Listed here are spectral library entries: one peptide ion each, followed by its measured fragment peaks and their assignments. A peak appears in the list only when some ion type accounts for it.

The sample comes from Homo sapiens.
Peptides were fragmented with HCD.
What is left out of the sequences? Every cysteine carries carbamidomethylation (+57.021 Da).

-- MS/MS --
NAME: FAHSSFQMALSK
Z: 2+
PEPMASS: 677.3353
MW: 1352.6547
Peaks
101.07 = 14 <immonium Q>
104.05 = 12 <immonium M>
110.07 = 100 <immonium H>
120.08 = 40 <immonium F>
129.10 = 50 <y1-H2O>
130.09 = 24 <y1-NH3>
147.11 = 38 <y1>
157.13 = 6 <internal AL-CO>
185.13 = 6 <internal AL>
191.12 = 11 <a2>
201.12 = 6 <internal LS>
209.10 = 14 <internal AH>
216.13 = 12 <y2-H2O>
225.10 = 17 <internal HS>
234.14 = 45 <y2>
338.16 = 8 <b3-H2O>
347.23 = 14 <y3>
356.17 = 25 <b3>
403.19 = 5 <b7^2+>
418.27 = 11 <y4>
443.21 = 6 <b4>
549.31 = 8 <y5>
559.28 = 19 <y10-H2O^2+>
568.28 = 30 <y10^2+>
668.33 = 6 <p-H2O^2+>
805.36 = 12 <b7>
824.43 = 5 <y7>
911.47 = 17 <y8>
998.50 = 35 <y9>
1007.44 = 18 <b9>
1135.56 = 7 <y10>
Estimated probability: 0.99

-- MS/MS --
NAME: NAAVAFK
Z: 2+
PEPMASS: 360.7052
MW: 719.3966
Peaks
115.09 = 3 <internal AA-CO>
120.08 = 22 <immonium F>
129.10 = 46 <y1-H2O>
130.09 = 28 <y1-NH3>
143.08 = 2 <internal AA>
143.12 = 10 <internal AV-CO>
147.11 = 48 <y1>
158.09 = 77 <a2>
169.06 = 8 <b2-NH3>
171.11 = 18 <internal AV>
186.09 = 34 <b2>
191.12 = 11 <internal AF-CO>
219.11 = 4 <internal AF>
232.65 = 4 <y4^2+>
239.11 = 4 <b3-H2O>
240.10 = 9 <b3-NH3>
242.15 = 32 <internal AAV>
257.12 = 14 <b3>
276.17 = 15 <y2-H2O>
294.18 = 79 <y2>
313.19 = 4 <internal AAVA>
318.18 = 3 <internal VAF>
351.70 = 3 <p-H2O^2+>
365.22 = 100 <y3>
389.22 = 6 <internal AVAF>
464.29 = 65 <y4>
535.32 = 78 <y5>
606.36 = 21 <y6>
Estimated probability: 0.99

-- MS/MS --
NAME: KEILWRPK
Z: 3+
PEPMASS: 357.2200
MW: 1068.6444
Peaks
129.10 = 71 <y1-H2O>
130.09 = 26 <y1-NH3>
147.11 = 28 <y1>
159.09 = 42 <immonium W>
215.14 = 66 <internal EI-CO>
226.15 = 13 <y2-H2O>
240.13 = 10 <b2-H2O>
241.12 = 32 <b2-NH3>
243.13 = 15 <internal EI>
244.16 = 19 <y2>
258.14 = 10 <b2>
343.19 = 16 <internal WR>
350.22 = 19 <y5^2+>
351.55 = 78 <p-NH3^3+>
354.20 = 28 <b3-NH3>
371.23 = 26 <b3>
382.25 = 12 <y3-H2O>
383.24 = 12 <y3-NH3>
400.27 = 46 <y3>
405.24 = 14 <b6-NH3^2+>
456.27 = 15 <internal LWR>
462.28 = 30 <b7^2+>
462.77 = 19 <y7-NH3^2+>
471.28 = 14 <y7^2+>
568.34 = 21 <y4-H2O>
569.32 = 17 <y4-NH3>
586.34 = 100 <y4>
699.43 = 79 <y5>
Estimated probability: 0.90

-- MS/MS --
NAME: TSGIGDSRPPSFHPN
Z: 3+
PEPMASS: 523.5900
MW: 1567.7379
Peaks
110.07 = 10 <immonium H>
161.09 = 46 <a2>
171.08 = 11 <b2-H2O>
189.09 = 40 <b2>
228.10 = 23 <b3-H2O>
230.11 = 81 <y2>
246.11 = 20 <b3>
331.20 = 21 <a4>
359.20 = 9 <b4>
511.25 = 10 <y9-NH3^2+>
519.76 = 43 <y9^2+>
528.27 = 11 <b11^2+>
605.79 = 100 <y11^2+>
662.33 = 18 <y12^2+>
690.84 = 94 <y13^2+>
734.36 = 29 <y14^2+>
Estimated probability: 0.99

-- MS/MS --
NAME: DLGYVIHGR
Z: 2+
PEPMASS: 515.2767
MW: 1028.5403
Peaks
110.07 = 10 <immonium H>
136.08 = 27 <immonium Y>
175.12 = 13 <y1>
193.10 = 8 <internal GY-CO>
201.12 = 100 <a2>
221.09 = 6 <internal GY>
229.12 = 33 <b2>
232.14 = 9 <y2>
251.15 = 6 <internal IH>
286.14 = 38 <b3>
369.20 = 28 <y3>
482.28 = 72 <y4>
581.35 = 80 <y5>
744.41 = 24 <y6>
801.44 = 96 <y7>
Estimated probability: 0.99